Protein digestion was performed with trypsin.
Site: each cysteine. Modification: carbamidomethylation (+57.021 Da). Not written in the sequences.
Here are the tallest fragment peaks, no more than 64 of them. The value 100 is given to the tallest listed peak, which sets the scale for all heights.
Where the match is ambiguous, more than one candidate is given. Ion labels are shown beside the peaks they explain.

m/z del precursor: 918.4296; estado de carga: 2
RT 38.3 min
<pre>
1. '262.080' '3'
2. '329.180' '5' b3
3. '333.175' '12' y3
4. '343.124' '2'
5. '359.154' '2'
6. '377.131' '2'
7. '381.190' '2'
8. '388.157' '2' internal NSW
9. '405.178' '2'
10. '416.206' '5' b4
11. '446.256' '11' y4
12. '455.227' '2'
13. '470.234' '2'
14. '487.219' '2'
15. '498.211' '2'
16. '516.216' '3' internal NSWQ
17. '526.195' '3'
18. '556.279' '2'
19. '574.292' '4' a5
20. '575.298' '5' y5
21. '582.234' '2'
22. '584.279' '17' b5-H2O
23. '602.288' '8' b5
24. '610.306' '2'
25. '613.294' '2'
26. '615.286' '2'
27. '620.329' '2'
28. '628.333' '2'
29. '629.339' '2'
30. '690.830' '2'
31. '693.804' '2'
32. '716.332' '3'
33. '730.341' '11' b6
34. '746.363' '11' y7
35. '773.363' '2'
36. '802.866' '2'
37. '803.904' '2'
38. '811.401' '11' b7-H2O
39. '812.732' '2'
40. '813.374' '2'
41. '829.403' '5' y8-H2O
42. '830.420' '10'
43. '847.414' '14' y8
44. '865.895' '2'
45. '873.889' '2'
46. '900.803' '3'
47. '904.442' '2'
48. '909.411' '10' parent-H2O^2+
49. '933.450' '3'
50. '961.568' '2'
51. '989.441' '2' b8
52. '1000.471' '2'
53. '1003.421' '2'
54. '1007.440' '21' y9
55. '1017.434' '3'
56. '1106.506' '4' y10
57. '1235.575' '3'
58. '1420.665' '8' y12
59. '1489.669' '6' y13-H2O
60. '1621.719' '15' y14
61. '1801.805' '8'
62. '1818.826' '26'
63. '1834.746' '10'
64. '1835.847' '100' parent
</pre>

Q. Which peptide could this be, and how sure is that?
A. TINSWQVCTGNEIGEK - 0.99

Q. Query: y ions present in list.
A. y3, y4, y5, y7, y8, y9, y10, y12 and y14.

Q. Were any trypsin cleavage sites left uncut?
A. No site was missed.

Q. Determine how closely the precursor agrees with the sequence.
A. Error in ppm: -4.0 (calculated m/z 918.4333).